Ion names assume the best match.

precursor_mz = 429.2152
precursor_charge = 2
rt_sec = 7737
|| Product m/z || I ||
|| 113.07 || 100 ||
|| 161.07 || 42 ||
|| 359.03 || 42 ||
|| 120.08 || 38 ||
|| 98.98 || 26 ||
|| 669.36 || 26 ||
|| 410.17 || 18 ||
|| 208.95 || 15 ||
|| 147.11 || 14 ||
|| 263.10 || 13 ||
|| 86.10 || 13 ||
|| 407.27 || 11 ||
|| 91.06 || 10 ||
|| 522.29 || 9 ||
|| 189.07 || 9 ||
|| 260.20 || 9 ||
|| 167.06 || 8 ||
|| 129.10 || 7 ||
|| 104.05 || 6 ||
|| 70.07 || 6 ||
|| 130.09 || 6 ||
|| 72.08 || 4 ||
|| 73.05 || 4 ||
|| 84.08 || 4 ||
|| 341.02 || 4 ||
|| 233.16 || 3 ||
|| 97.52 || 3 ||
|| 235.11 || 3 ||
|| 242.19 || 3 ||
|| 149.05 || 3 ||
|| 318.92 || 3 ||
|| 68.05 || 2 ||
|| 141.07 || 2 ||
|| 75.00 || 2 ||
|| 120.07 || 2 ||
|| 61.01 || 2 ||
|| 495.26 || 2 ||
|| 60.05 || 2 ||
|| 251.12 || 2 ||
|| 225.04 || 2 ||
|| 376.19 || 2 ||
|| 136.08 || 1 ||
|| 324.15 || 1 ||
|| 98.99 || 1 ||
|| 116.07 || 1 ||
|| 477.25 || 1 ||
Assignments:
y(1) 147.11
y(2) 260.20
y(3) 407.27
y(4) 522.29
y(5) 669.36
b(2) 189.07
y(1)-H2O 129.10
y(1)-NH3 130.09
y(2)-H2O 242.19
a(2) 161.07
int(DFL) 376.19
int(FDF) 410.17
Imm-K-NH3 84.08
Imm-L/I 86.10
Imm-M 104.05
Imm-F 120.08
Top hit: GMFDFLK
Confidence: 0.99
Formula: C41H60N8O10S
Cleavages seen: 5 of 6
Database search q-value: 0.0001
Measured neutral mass: 856.416 Da

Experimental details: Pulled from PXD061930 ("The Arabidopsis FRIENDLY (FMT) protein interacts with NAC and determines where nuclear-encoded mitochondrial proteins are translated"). The sample was obtained from Arabidopsis thaliana. The study asks which proteins are near the Arabidopsis FRIENDLY (FMT) protein during translation, using TurboID proximity labelling. Seedlings expressing Turbo-FMT or the Turbo-YFP control were labelled with biotin, with or without prior cycloheximide to block translation. Biotinylated proteins were purified and identified by LC-MS/MS. Recorded for this sample: material: seedlings; time: 8 days growth, 6 h biotin labelling; medium: liquid medium; extract: streptavidin-purified biotinylated proteins, on-bead trypsin digest. The peptides come from proteins digested with trypsin. Note that the instrument was Q Exactive Plus.